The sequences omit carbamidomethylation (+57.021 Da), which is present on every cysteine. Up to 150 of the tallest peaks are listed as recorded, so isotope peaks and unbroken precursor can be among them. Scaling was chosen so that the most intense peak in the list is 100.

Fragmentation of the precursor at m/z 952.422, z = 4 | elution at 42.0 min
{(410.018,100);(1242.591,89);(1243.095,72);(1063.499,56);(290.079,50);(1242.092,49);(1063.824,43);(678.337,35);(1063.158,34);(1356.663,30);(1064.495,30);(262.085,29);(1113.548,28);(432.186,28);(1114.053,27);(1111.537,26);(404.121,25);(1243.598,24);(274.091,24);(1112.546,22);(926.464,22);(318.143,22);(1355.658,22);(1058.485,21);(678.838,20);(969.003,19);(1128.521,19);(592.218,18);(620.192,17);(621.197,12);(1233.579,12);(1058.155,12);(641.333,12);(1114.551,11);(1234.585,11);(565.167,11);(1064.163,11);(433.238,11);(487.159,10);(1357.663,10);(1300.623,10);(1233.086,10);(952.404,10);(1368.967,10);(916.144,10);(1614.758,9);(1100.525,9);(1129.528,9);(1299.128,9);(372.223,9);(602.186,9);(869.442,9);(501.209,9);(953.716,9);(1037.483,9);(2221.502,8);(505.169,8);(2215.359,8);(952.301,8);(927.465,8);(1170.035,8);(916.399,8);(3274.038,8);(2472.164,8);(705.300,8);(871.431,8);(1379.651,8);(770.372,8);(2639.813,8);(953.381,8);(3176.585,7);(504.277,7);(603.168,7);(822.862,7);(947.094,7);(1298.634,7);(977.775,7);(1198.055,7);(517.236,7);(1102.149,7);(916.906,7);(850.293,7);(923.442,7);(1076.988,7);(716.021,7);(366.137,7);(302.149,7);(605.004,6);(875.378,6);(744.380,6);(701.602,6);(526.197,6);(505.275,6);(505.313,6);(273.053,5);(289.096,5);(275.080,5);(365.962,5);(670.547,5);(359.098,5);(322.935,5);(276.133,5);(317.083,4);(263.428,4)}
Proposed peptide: CENTDPGYNCLPCPPRFTGSQPFGQGVEHATANK
Assignment confidence: high
Lower-ranked matches: none
Elemental formula: C161H240N48O54S3; Monoisotopic mass: 3805.6672 Da; Source protein: Thrombospondin-1 (THBS1, P07996); Neutral mass: 3805.659 Da
Ions assigned: 433.238 (y4), 504.277 (y5), 641.333 (y6), 770.372 (y7), 869.442 (y8), 926.464 (y9), 1111.537 (y11), 1355.658 (y13), 678.337 (y13++), 1113.548 (y21++), 1242.092 (y23++), 1298.634 (y24++), 1063.158 (y29+++), 290.079 (b2), 404.121 (b3), 505.169 (b4), 620.192 (b5), 1037.483 (y10-NH3), 1233.086 (y23-H2O++), 487.159 (b4-H2O), 602.186 (b5-H2O), 603.168 (b5-NH3), 262.085 (a2), 302.149 (int PFG), 318.143 (int PGY), 432.186 (int PGYN), 592.218 (int PGYNC), 705.300 (int PGYNCL), 621.197 (b5 isotope), 678.838 (y13++ isotope), 927.465 (y9 isotope), 1063.499 (y29+++ isotope), 1063.824 (y29+++ 2nd isotope), 1064.163 (y29+++ 3rd isotope), 1112.546 (y11 isotope), 1114.053 (y21++ isotope), 1114.551 (y21++ 2nd isotope), 1233.579 (y23-H2O++ isotope), 1242.591 (y23++ isotope), 1243.095 (y23++ 2nd isotope), 1243.598 (y23++ 3rd isotope), 1299.128 (y24++ isotope), 1356.663 (y13 isotope), 1357.663 (y13 2nd isotope)

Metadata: Sampled organism(s): Homo sapiens. For digestion, trypsin was used. Fragmentation type: HCD.